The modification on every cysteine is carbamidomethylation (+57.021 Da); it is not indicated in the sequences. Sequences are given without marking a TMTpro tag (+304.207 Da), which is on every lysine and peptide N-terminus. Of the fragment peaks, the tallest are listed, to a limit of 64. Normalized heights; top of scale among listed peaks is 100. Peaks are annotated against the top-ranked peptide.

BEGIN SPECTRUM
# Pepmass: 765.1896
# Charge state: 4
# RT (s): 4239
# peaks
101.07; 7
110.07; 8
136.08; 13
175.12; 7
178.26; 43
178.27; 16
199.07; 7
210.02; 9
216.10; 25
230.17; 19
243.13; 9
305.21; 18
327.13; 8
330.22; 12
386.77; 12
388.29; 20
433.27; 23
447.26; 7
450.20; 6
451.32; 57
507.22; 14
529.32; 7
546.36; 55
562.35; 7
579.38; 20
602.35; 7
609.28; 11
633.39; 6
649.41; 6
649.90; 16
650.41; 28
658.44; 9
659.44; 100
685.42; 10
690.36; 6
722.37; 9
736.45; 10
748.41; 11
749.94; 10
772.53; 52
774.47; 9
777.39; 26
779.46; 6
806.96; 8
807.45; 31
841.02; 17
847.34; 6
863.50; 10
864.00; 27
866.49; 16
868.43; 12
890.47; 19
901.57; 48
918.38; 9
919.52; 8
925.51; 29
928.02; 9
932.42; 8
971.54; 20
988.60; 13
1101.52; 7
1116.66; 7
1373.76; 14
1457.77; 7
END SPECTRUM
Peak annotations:
ion	m/z
y1	451.32
y2	579.38
y3	650.41
y4	779.46
y5	866.49
y6^2	649.90
y7^2	685.42
y8^2	749.94
y9^2	807.45
y10^2	864.00
y11^2	928.02
y12^2	971.54
b1	433.27
b2	546.36
b3	659.44
b4	772.53
b5	901.57
b6	988.60
b7	1116.66
y2-NH3	562.35
y3-NH3	633.39
y11-NH3^2	919.52
internal-SQ	216.10
internal-LE	243.13
internal-DEAK	748.41
immonium Q	101.07
tag ion	305.21
Proposed sequence: QLLLESQSQLDEAKSEAQK
Reliability: 99%
Calculated mass: 3056.7175 Da; Share of listed intensity explained: 59%; Bond coverage: 18 of 18; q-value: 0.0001

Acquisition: Sampled organism(s): Mus musculus. Sample details: material: heart. Digest: trypsin. Precursors were fragmented using HCD; instrument: Orbitrap Fusion Lumos.